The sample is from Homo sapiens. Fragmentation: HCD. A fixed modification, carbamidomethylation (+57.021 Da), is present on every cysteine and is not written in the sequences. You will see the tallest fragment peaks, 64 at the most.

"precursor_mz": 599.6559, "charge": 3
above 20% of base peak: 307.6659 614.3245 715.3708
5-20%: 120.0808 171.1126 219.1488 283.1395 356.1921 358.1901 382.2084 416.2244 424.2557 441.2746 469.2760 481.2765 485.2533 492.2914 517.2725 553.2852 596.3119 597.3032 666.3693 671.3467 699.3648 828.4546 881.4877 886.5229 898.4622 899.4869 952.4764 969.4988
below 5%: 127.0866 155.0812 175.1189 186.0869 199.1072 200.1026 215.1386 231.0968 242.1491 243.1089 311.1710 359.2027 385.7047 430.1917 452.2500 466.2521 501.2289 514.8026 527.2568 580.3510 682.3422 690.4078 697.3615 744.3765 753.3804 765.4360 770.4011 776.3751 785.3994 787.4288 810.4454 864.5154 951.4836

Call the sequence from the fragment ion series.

Neutral mass 1795.946 Da (precursor m/z 599.6559, 3+).

y series, C-terminal end first, starting from the mass of water plus a proton (19.018):
y1 175.1189: +156.1011 = R
y3 359.2027: +184.0838 = a gap, perhaps P + S
y4 416.2244: +57.0217 = G
y5 517.2725: +101.0481 = T
y6 614.3245: +97.0520 = P
y7 715.3708: +101.0463 = T
y8 828.4546: +113.0838 = L/I
y9 899.4869: +71.0323 = A
What remains between the final y ion and the whole peptide (MH+)? 897.47 = a stretch of undetermined residues

From the N-terminus, the b series, with one proton (1.007) as its origin:
b2 171.1126: +170.1053 = a gap, perhaps A + V, or G + L/I
b3 242.1491: +71.0365 = A
b4 356.1921: +114.0430 = N
b5 469.2760: +113.0839 = L/I
b7 699.3648: +230.0888 = a gap, perhaps E + T
b8 770.4011: +71.0363 = A
b9 898.4622: +128.0611 = Q
b10 969.4988: +71.0366 = A

From these steps alone: {170.1053}ANL{230.0888}AQALTPTG{184.0838}R. L is written for L/I.

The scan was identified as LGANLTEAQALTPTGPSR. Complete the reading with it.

LG accounts for the 170.1053 gap (calc. 170.106).
TE accounts for the 230.0888 gap (calc. 230.090).
PS accounts for the 184.0838 gap (calc. 184.085).
Total: 1795.943 Da calculated, 1795.946 Da from the precursor.

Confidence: very high, 99%
Fragment annotation: [(175.1189, "y1"), (359.2027, "y3"), (416.2244, "y4"), (517.2725, "y5"), (614.3245, "y6"), (307.6659, "y6++"), (715.3708, "y7"), (358.1901, "y7++"), (828.4546, "y8"), (899.4869, "y9"), (171.1126, "b2"), (242.1491, "b3"), (356.1921, "b4"), (469.2760, "b5"), (699.3648, "b7"), (770.4011, "b8"), (898.4622, "b9"), (969.4988, "b10"), (200.1026, "y4-NH3++"), (596.3119, "y6-H2O"), (597.3032, "y6-NH3"), (697.3615, "y7-H2O"), (810.4454, "y8-H2O"), (881.4877, "y9-H2O"), (452.2500, "b5-NH3"), (682.3422, "b7-NH3"), (753.3804, "b8-NH3"), (951.4836, "b10-H2O"), (952.4764, "b10-NH3"), (127.0866, "int(GP-CO)"), (155.0812, "int(GP)"), (186.0869, "int(AN)"), (199.1072, "int(TP)"), (215.1386, "int(LT)"), (231.0968, "int(TE)"), (243.1089, "int(GAN)"), (430.1917, "int(TEAQ)")]